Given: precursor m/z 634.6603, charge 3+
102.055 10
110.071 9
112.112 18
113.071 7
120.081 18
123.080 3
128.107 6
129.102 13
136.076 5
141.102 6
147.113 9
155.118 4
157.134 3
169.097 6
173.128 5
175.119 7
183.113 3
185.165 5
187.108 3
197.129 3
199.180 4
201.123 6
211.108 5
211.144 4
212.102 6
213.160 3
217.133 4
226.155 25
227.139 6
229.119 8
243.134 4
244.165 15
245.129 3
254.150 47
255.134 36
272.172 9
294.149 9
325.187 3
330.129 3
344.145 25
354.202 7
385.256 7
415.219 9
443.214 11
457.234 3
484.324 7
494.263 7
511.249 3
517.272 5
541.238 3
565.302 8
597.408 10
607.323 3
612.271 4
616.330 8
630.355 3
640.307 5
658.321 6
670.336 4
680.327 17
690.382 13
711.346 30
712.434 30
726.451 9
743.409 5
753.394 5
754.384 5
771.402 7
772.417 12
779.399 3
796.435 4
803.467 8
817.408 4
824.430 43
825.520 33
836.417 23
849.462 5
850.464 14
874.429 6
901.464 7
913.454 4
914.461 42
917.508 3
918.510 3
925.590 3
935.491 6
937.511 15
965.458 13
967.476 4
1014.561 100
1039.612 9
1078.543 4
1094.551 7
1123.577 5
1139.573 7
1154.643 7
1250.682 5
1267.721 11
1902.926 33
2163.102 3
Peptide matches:
#1 APPGAW[Dioxidation]VLIEGVDASIM[Oxidation]K (0.85)
Mods: dioxidation on W6 and oxidation on M17
Calculated mass: 1900.9605 Da
Assigned peaks: Imm-E 102.055, y1-H2O+ 129.102, a2+ 141.102, y1+ 147.113, b2+ 169.097, y2+ 294.149, y4+ 494.263, y5+ 565.302, b6+ 612.271, y6-CH4SO+ 616.330, y6+ 680.327, b7+ 711.346, y8-CH4SO+ 772.417, y7+ 779.399, a8+ 796.435, b8+ 824.430, y8+ 836.417, y9-CH4SO+ 901.464, b9+ 937.511, y9+ 965.458, y10+ 1078.543, b11+ 1123.577

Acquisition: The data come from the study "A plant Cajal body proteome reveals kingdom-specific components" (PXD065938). Material from Nicotiana benthamiana was analysed. Recorded for this sample: material: leaf nuclear fractions and isolated Cajal bodies; extract: fluorescence-activated sorted nuclei and particles, crosslink reversed; method: label-free, Orbitrap Exploris 480, top20 HCD; pooled peak list. Cleavage enzyme: trypsin. Processing: isotope clusters collapsed and converted to charge 1; other peaks left as measured.